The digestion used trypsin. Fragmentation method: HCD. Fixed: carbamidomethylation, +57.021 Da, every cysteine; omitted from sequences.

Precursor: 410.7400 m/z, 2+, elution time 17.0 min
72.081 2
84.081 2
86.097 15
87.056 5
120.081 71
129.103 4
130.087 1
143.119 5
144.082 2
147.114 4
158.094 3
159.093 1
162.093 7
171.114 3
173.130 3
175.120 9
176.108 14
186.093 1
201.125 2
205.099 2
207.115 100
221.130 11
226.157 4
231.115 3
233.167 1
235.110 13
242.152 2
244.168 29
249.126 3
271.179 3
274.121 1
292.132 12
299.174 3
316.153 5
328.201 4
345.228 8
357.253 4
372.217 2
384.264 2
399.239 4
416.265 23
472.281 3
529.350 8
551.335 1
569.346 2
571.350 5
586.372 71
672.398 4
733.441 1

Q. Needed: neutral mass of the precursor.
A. Evaluating 2 × (m/z − 1.00728) gives 819.465 Da.

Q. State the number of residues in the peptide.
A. Residues: 8.

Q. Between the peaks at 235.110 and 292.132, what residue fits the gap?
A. Delta = 57.022; match: glycine (G) (residue mass 57.021).

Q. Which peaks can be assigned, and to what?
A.
207.12 → a2
120.08 → imm F
586.37 → y6
416.27 → y4
86.10 → imm L/I
235.11 → b2
292.13 → b3
175.12 → y1
345.23 → y3
529.35 → y5
143.12 → int GL-28
328.20 → y3-17
399.24 → y4-17
299.17 → int GLAG
271.18 → y2-17
171.11 → int GL
158.09 → y1-17
569.35 → y6-17
205.10 → int FG
242.15 → int GLA
733.44 → y7
274.12 → b3-18

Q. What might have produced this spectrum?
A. SFGLAGIR (99%)

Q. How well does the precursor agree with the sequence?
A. Calculated m/z 410.7374 implies an error of +6.3 ppm.